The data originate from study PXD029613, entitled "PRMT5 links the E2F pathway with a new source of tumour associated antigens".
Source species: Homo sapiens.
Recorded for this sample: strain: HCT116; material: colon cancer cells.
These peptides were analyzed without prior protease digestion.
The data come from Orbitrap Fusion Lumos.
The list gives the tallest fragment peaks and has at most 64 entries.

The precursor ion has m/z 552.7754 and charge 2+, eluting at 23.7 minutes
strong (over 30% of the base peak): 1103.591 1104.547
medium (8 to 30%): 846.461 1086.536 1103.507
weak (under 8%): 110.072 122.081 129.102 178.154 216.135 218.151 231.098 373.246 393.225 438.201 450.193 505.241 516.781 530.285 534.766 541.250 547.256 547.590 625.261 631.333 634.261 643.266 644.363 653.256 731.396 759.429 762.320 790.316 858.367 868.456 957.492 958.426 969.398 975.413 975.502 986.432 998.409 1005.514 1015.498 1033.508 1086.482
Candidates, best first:
1. EESKTHFRA - strong
Intensity explained: 23%
From protein: 45 kDa calcium-binding protein (SDF4, Q9BRK5)
Residues: 140-148
Annotated peaks: 110.072 immonium H, 231.098 a2, 393.225 y3, 530.285 y4, 631.333 y5, 759.429 y6, 846.461 y7, 957.492 y8-H2O, 975.502 y8, 1015.498 b8, 1104.547 parent